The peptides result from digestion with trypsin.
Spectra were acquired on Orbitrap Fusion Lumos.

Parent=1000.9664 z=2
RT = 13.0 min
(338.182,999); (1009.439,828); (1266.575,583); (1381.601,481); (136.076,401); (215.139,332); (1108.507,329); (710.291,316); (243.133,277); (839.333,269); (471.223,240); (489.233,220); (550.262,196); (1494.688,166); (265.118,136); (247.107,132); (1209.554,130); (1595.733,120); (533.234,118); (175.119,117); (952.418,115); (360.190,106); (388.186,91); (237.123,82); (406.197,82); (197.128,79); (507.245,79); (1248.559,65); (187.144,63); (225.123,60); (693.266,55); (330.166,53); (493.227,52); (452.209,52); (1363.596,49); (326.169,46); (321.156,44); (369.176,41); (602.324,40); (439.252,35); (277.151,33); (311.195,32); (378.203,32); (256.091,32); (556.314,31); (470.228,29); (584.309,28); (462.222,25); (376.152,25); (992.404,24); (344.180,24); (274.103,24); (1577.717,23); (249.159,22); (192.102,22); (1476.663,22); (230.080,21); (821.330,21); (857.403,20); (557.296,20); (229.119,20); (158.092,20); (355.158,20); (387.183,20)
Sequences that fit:
1. ELYTLDGTVGIEC(+57.02)PDYR	secure
PTMs: carbamidomethylation on C13
Formula: C87H133N21O31S
Theoretical neutral mass: 1999.9197 Da
Precursor error: -0.7 ppm
Explained intensity: 88%
Measured neutral mass: 1999.918 Da
Stretches of unproven order: E1-L2, P14-D15
Peak assignments:
(338.182,999) <y2>; (1009.439,828) <y8>; (1266.575,583) <y11>; (1381.601,481) <y12>; (136.076,401) <imm(Y)>; (215.139,332) <a2>; (1108.507,329) <y9>; (710.291,316) <y5>; (243.133,277) <b2>; (839.333,269) <y6>; (471.223,240) <n/a>; (489.233,220) <b4-H2O>; (550.262,196) <y4>; (1494.688,166) <y13>; (265.118,136) <int. YT>; (247.107,132) <int. YT-H2O>; (1209.554,130) <y10>; (1595.733,120) <y14>; (533.234,118) <y4-NH3>; (175.119,117) <y1>; (952.418,115) <y7>; (360.190,106) <n/a>; (388.186,91) <b3-H2O>; (237.123,82) <int. YT-CO>; (406.197,82) <b3>; (197.128,79) <n/a>; (507.245,79) <b4>; (1248.559,65) <y11-H2O>; (187.144,63) <n/a>; (225.123,60) <b2-H2O>; (693.266,55) <y5-NH3>; (330.166,53) <int. TLD>; (493.227,52) <int. YTLD>; (452.209,52) <n/a>; (1363.596,49) <y12-H2O>; (326.169,46) <n/a>; (321.156,44) <y2-NH3>; (369.176,41) <n/a>; (602.324,40) <b5-H2O>; (439.252,35) <n/a>; (277.151,33) <n/a>; (311.195,32) <n/a>; (378.203,32) <a3>; (256.091,32) <int. DGT-H2O>; (556.314,31) <n/a>; (470.228,29) <n/a>; (584.309,28) <n/a>; (462.222,25) <n/a>; (376.152,25) <int. PDY>; (992.404,24) <y8-NH3>; (344.180,24) <n/a>; (274.103,24) <int. DGT>; (1577.717,23) <y14-H2O>; (249.159,22) <n/a>; (192.102,22) <n/a>; (1476.663,22) <y13-H2O>; (230.080,21) <n/a>; (821.330,21) <y6-H2O>; (857.403,20) <n/a>; (557.296,20) <n/a>; (229.119,20) <int. LD>; (158.092,20) <y1-NH3>; (355.158,20) <n/a>; (387.183,20) <n/a>